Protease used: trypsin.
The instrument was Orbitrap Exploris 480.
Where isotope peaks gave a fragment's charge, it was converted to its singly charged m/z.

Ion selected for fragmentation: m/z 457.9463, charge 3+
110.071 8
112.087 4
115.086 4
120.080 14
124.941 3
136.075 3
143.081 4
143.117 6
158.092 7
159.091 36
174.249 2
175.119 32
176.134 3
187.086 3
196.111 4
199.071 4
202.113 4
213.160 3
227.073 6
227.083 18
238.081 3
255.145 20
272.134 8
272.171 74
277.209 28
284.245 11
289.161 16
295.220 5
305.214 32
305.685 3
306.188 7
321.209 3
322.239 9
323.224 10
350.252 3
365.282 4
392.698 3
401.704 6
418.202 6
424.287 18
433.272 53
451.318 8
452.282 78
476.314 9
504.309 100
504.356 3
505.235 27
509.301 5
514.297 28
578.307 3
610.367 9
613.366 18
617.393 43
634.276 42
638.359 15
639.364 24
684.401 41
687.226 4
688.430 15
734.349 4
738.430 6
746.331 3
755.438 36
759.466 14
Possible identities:
- [+304.2071]-QALAAVIEPR (confidence 99%)
Chemical formula: C55[13C]7H107N15[15N]2O17
Calculated mass: 1370.8206 Da
Share of listed intensity explained: 53%
Bonds covered: 8 of 9
Neutral mass: 1370.817 Da
Order not shown by the fragments: I7-E8
Peaks accounted for: 504.309 (b2), 272.171 (y2), 433.272 (b1), 617.393 (b3), 684.401 (y6), 755.438 (y7), 175.119 (y1), 305.214 (intact tag), 514.297 (y4), 255.145 (y2-NH3), 613.366 (y5), 688.430 (b4), 759.466 (b5), 476.314 (a2), 158.092 (y1-NH3), 115.086 (internal-AA-CO), 112.087 (imm R-NH3), 143.081 (internal-AA), 213.160 (internal-VI)